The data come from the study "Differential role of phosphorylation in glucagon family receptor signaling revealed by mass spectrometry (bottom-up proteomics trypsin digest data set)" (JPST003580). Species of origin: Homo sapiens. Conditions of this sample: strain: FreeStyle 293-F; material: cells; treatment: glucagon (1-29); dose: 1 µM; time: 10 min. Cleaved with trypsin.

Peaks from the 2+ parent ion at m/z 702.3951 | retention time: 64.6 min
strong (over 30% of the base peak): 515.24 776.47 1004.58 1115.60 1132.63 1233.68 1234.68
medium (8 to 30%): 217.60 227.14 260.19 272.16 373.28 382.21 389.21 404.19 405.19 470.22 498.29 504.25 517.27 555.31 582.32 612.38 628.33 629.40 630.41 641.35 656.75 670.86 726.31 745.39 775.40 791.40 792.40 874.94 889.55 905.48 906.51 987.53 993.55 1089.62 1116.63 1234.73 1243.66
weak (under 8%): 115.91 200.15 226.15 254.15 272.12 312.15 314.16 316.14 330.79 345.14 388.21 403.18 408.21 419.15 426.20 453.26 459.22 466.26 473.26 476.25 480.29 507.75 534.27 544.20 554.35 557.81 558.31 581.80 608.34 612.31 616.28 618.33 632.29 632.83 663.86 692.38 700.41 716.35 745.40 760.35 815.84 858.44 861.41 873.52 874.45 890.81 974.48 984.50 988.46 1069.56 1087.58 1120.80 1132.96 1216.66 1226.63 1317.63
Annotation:
260.19  y2
373.28  y3
629.40  y5
776.47  y6
889.55  y7
1004.58  y8
1132.63  y9
1233.68  y10
272.16  b2
515.24  b4
628.33  b5
775.40  b6
612.38  y5-NH3
987.53  y8-NH3
1115.60  y9-NH3
557.81  y9-H2O^2+
558.31  y9-NH3^2+
1216.66  y10-NH3
608.34  y10-H2O^2+
254.15  b2-H2O
382.21  b3-H2O
404.19  int. FQQ
504.25  int. QDIF
517.27  int. IFQQ
1234.68  y10 M+1
ID: [+57.0215]-ITQDIFQQLLK, probability 0.90
Chemical formula: C64H106N16O19; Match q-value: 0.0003; From protein: Methionine--tRNA ligase, cytoplasmic (MARS1, P56192); Location: 365-375; Protein's organism: Homo sapiens; Precursor neutral mass: 1402.776 Da; Residues whose order the peaks leave open: L10-K11